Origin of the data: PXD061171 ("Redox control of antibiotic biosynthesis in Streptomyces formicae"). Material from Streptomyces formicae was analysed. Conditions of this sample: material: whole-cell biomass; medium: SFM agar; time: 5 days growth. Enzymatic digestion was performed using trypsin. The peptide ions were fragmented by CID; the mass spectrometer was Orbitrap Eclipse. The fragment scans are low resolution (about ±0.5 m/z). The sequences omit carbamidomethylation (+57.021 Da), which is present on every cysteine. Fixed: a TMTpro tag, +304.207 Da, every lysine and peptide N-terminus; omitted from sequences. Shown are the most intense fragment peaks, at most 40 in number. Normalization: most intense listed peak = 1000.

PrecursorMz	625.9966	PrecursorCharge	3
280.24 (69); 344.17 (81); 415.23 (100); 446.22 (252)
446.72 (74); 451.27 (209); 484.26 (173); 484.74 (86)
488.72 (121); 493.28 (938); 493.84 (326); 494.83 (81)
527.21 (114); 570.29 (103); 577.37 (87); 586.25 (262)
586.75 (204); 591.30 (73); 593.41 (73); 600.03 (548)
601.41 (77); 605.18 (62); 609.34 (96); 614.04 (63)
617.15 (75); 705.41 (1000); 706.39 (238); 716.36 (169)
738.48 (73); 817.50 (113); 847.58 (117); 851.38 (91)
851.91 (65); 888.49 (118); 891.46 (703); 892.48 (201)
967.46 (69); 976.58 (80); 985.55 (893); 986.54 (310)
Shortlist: {"GNTQWPATGTFVHR": 0.99}
Calculated monoisotopic mass: 1874.9712 Da
Mass error: -1.7 ppm
Intensity explained: 67%
Backbone bonds with an ion: 8 of 13
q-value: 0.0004
From protein: TsaA-like domain-containing protein (KY5_7260, A0A291QL36)
Protein's organism: Streptomyces formicae
Neutral mass: 1874.968 Da
Explained peaks:
y(6)	716.36
y(7)	817.50
y(8)	888.49
y(9)	985.55
y(9)^2	493.28
y(10)^2	586.25
b(3)	577.37
b(4)	705.41
b(5)	891.46
b(5)^2	446.22
b(9)^2	609.34
b(13)^2	851.38
y(9)-18	967.46
y(9)-18^2	484.26
b(4) isotope	706.39
b(5) isotope	892.48
y(9) isotope	986.54